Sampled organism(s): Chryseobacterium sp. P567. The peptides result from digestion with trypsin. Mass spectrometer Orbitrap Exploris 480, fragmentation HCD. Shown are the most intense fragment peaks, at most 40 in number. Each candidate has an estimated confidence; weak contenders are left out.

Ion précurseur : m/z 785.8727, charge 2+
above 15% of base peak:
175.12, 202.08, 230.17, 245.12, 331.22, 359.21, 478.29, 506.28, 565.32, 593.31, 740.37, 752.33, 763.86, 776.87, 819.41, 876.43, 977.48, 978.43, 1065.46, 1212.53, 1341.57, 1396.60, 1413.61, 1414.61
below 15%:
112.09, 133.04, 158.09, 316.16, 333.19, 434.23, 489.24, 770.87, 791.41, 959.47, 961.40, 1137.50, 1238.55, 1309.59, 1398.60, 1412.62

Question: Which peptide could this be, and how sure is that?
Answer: (tmt)-EFSPEGTC(cam)TASR
Assignment confidence: 99%
Competing matches: -

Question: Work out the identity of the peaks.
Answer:
* 112.09 = imm. R-NH3
* 133.04 = imm. C(cam)
* 158.09 = y1-NH3
* 175.12 = y1
* 230.17 = tag ion
* 245.12 = y2-NH3
* 316.16 = y3-NH3
* 331.22 = a1
* 333.19 = y3
* 359.21 = b1
* 434.23 = y4
* 478.29 = a2
* 506.28 = b2
* 565.32 = a3
* 593.31 = b3
* 752.33 = y7
* 776.87 = p-H2O^2
* 791.41 = a5
* 819.41 = b5
* 876.43 = b6
* 959.47 = b7-H2O
* 961.40 = y9-NH3
* 977.48 = b7
* 978.43 = y9
* 1065.46 = y10
* 1137.50 = b8
* 1212.53 = y11
* 1238.55 = b9
* 1309.59 = b10

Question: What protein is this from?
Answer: Uncharacterized protein (EU348_07730, A0A411DTZ7, Chryseobacterium indologenes), residues 411 to 422.